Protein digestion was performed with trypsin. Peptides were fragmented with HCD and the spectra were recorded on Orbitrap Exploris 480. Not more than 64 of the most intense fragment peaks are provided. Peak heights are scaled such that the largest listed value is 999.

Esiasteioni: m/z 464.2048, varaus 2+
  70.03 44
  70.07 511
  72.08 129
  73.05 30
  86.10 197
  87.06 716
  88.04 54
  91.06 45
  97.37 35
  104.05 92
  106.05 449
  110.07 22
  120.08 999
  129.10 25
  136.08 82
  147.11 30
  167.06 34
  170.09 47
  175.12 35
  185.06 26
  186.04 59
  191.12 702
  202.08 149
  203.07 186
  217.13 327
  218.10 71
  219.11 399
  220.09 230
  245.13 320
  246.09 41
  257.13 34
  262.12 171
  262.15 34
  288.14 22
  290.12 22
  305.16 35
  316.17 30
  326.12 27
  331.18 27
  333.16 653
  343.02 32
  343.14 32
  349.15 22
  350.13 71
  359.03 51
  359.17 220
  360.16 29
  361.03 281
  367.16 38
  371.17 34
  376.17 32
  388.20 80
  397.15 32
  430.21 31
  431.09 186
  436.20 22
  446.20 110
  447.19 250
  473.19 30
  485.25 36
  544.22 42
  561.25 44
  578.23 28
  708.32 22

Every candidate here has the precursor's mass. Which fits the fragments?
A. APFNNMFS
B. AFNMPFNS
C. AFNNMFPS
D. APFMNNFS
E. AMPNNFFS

The answer is B. Matches (b and y ions) = 3 for A, 7 for B, 4 for C, 4 for D and 1 for E.

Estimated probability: 99%
Peak assignments: 70.07 [imm. P], 87.06 [imm. N], 88.04 [y1-H2O], 104.05 [imm. M], 106.05 [y1], 120.08 [imm. F], 191.12 [a2], 202.08 [y2-H2O], 203.07 [y2-NH3], 217.13 [PF-CO internal], 218.10 [NM-CO internal], 219.11 [b2], 220.09 [y2], 245.13 [PF internal], 246.09 [NM internal], 262.12 [FN internal], 305.16 [a3], 333.16 [b3], 343.14 [NMP internal], 349.15 [y3-H2O], 350.13 [y3-NH3], 359.17 [PFN internal], 367.16 [y3], 376.17 [MPF internal], 446.20 [y4-H2O], 447.19 [y4-NH3], 544.22 [b5-NH3], 561.25 [b5], 578.23 [y5-NH3], 708.32 [b6]